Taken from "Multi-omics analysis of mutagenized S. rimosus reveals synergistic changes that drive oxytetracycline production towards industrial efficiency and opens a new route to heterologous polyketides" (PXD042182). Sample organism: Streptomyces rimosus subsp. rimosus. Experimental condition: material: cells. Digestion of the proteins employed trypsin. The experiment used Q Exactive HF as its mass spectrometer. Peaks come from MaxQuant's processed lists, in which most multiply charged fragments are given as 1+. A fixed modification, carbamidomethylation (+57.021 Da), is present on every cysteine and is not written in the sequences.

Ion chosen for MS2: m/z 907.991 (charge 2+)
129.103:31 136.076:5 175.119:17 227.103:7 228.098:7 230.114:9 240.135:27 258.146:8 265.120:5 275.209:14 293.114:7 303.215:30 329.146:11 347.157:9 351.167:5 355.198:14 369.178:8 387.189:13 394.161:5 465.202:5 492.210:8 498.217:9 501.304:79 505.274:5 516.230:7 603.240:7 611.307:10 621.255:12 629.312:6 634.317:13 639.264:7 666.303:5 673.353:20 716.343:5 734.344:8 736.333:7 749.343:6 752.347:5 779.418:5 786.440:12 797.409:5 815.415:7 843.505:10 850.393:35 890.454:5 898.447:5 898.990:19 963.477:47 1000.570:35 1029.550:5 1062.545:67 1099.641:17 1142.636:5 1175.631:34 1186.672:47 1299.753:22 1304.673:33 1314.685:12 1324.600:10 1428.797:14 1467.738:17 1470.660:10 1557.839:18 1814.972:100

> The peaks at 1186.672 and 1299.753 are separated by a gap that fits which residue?
A residue mass of 113.084, that of leucine or isoleucine (L/I), matches the observed gap of 113.081.

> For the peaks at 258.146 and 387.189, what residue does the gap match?
The two peaks differ by 129.043; this matches glutamate (E), residue mass 129.043.

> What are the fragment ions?
275.209 = y2 +KK, 501.304 = y4 +PE, 673.353 = y6 +GD, 786.440 = y7 +L, 1000.570 = y9 +TL, 1099.641 = y10 +V, 1186.672 = y11 +S, 1299.753 = y12 +L, 1428.797 = y13 +E, 1557.839 = y14 +E, 779.418 = y14^2+, 258.146 = b2 +EK, 387.189 = b3 +E, 516.230 = b4 +E, 629.312 = b5 +L, 716.343 = b6 +S, 815.415 = b7 +V, 1029.550 = b9 +TL, 1142.636 = b10 +L, 1314.685 = b12 +GD, 129.103 = y1-H2O, 240.135 = b2-H2O, 369.178 = b3-H2O, 498.217 = b4-H2O, 611.307 = b5-H2O, 797.409 = b7-H2O, 898.447 = b8-H2O, 898.990 = parent-H2O^2+, 1814.972 = parent, 227.103 = int(PE), 355.198 = int(PEK)

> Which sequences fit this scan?
1) EKEELSVTLLGDPEKK	99%